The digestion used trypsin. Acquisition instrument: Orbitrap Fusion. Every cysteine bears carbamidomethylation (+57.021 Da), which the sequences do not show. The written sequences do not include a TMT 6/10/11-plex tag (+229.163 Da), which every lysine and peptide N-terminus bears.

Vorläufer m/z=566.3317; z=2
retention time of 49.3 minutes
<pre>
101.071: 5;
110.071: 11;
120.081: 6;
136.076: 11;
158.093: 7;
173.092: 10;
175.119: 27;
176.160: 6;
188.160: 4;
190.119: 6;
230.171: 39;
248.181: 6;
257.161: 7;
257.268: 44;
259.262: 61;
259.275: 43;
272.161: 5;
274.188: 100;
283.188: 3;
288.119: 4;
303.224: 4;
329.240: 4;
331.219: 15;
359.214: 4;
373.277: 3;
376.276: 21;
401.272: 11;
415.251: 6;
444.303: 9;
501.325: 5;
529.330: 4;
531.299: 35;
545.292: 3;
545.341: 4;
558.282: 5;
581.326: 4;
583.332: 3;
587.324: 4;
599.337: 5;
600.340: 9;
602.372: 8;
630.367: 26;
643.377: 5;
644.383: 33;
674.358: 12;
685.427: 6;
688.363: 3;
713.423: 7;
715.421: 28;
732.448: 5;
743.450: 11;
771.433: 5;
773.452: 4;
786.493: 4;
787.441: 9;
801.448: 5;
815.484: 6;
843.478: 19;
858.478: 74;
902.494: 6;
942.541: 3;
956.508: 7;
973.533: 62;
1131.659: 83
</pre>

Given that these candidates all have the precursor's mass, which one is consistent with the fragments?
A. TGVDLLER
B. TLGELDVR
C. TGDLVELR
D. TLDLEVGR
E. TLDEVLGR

Answer B: TLGELDVR. The number of matched b and y ions is 4 for A, 10 for B, 4 for C, 5 for D and 6 for E.

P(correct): 0.99
Annotated peaks: 175.119 y1; 274.188 y2; 688.363 y6; 801.448 y7; 331.219 b1; 444.303 b2; 501.325 b3; 630.367 b4; 743.450 b5; 858.478 b6; 158.093 y1-17; 257.161 y2-17; 303.224 a1; 602.372 a4; 1131.659 p; 230.171 tag ion
Likely also present: EVESLIGR (2+, m/z 566.33): 545.341 y5; 587.324 b3; 674.358 b4; 773.452 y7; 787.441 b5